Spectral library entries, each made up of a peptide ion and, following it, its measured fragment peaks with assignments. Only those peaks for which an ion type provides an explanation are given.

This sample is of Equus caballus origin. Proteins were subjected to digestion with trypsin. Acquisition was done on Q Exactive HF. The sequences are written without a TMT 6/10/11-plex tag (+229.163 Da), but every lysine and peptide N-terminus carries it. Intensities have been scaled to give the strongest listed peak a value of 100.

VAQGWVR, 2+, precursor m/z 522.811
112.0871 6 imm R-NH3
158.0922 12 y1-NH3
159.0915 36 imm W
175.1187 51 y1
230.1697 100 intact tag
257.1240 5 internal AQG
257.1604 12 y2-NH3
274.1869 4 y2
301.2427 13 a1
329.2376 16 b1
372.1661 3 internal QGW
400.2751 13 b2
443.2034 3 internal AQGW
500.2609 3 y4-NH3
500.3402 3 a3
517.2884 5 y4
528.3340 17 b3
557.3607 3 a4
585.3553 44 b4
716.3826 18 y6
743.4395 20 a5
771.4343 13 b5
Assignment confidence: 99%

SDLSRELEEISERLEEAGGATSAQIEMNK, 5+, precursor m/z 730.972
159.0763 13 internal SA
200.1029 12 internal AQ
215.1388 13 internal EL-CO
230.1700 92 intact tag
243.1337 13 internal EL
376.2753 94 y1
432.2285 17 b2
473.2917 16 y2-NH3
490.3184 100 y2
621.3587 99 y3
644.8321 16 b9²⁺
715.6995 26 b16³⁺
739.3816 10 b17³⁺
750.4008 91 y4
758.3866 12 b18³⁺
758.7212 21 b18³⁺+i
777.3930 75 b19³⁺
801.0728 48 b20³⁺
834.7557 22 b21³⁺
863.4856 22 y5
863.7658 34 b22³⁺
930.1308 28 b24³⁺
1330.6626 11 b23²⁺
Assignment confidence: 99%

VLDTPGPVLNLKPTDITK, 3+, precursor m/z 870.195
155.0814 3 internal PG
230.1699 100 intact tag
301.2432 22 a1
329.2380 35 b1
351.2021 4 internal PGPV
376.2752 32 y1
414.3274 2 a2
442.3222 17 b2
464.2865 3 internal PGPVL
477.3232 10 y2
557.3495 48 b3
578.3290 3 internal PGPVLN
590.4072 19 y3
630.4023 4 a4
630.9000 4 y7²⁺
658.3970 18 b4
705.4341 4 y4
744.4640 3 y9²⁺
801.0042 3 y10²⁺
806.4830 3 y5
812.4713 9 b6
853.5342 7 b12²⁺
885.5226 2 y6-H2O
899.0651 3 y12²⁺
903.5345 39 y6
976.1024 8 y14²⁺
1008.5926 4 b8
1010.0978 3 b15²⁺
1026.6266 3 y15²⁺
1235.7170 3 b10
1260.7928 5 y7
1348.8082 2 b11
Assignment confidence: 99%

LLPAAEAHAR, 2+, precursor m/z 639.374
110.0715 94 imm H
112.0872 4 imm R-NH3
158.0923 9 y1-NH3
175.1188 43 y1
181.1082 5 internal AH-CO
209.1031 15 internal AH
230.1698 100 intact tag
246.1560 6 y2
315.2586 33 a1
338.1456 4 internal EAH
343.2536 65 b1
366.1882 9 y3-NH3
369.1762 5 internal PAAE
383.2145 4 y3
428.3430 9 a2
437.2279 5 y4-NH3
440.2134 5 internal PAAEA
454.2514 25 y4
456.3379 35 b2
577.2720 7 internal PAAEAH
624.4285 8 b4
630.8661 4 parent-NH3²⁺
695.4648 8 b5
725.3681 5 y7
805.3942 8 y8-NH3
822.4206 53 y8
824.5077 17 b6
895.5444 16 b7
935.5046 21 y9
Assignment confidence: 99%

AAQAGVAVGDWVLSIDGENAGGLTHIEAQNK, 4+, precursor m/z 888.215
110.0716 8 imm H
143.1179 5 internal VA-CO
159.0916 100 imm W
171.1127 6 internal VA
173.1284 6 internal LS-CO
201.1232 5 internal LS
223.1551 3 internal HI-CO
228.1341 4 internal AGV
230.1699 27 intact tag
239.1137 5 internal TH
251.1498 3 internal HI
258.1599 6 internal WV-CO
272.1237 7 internal VGD
274.1182 5 internal DW-CO
286.1546 4 internal WV
301.2068 4 b1
302.0980 3 internal DGE
302.1132 5 internal DW
343.1608 10 internal AVGD
352.1976 4 internal LTH
359.1344 7 internal GDW
372.2440 5 b2
376.2753 16 y1
458.2028 5 internal VGDW
490.3183 15 y2
500.3027 15 b3
534.8035 5 y7²⁺
571.3395 11 b4
618.3766 11 y3
628.3643 39 b5
689.4138 21 y4
698.8904 5 y11²⁺
699.4349 7 a6
727.4294 43 b6
734.4092 3 y12²⁺
791.4299 4 y13²⁺
798.4666 49 b7
818.4562 33 y5
884.4616 9 y15²⁺
897.5350 21 b8
931.5402 21 y6
941.9749 7 y16²⁺
954.5562 5 b9
1042.0332 6 y18²⁺
1068.5988 16 y7
1069.5847 57 b10
1098.5751 4 y19²⁺
1169.6467 11 y8
1255.6635 4 b11
1396.7745 5 y11
Assignment confidence: 99%

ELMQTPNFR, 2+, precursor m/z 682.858
112.0872 9 imm R-NH3
120.0809 27 imm F
158.0923 18 y1-NH3
175.1188 52 y1
184.1078 9 internal PN-CO
212.1027 41 internal PN
230.1698 100 intact tag
234.1234 7 internal NF-CO
260.1062 6 internal MQ
262.1183 6 internal NF
305.1602 14 y2-NH3
322.1871 11 y2
331.2171 39 a1
359.1710 17 internal PNF
359.2120 80 b1
419.2032 15 y3-NH3
444.3014 14 a2
472.2966 55 b2
516.2560 43 y4-NH3
533.2825 33 y4
575.3417 7 a3
603.3368 57 b3
617.3033 6 y5-NH3
634.3303 11 y5
673.8603 6 parent-H2O²⁺
703.4005 13 a4
731.3951 57 b4
762.3881 12 y6
804.4486 15 a5
814.4318 12 b5-H2O
832.4427 33 b5
893.4285 19 y7
1006.5127 33 y8
1043.5431 6 b7
Assignment confidence: 99%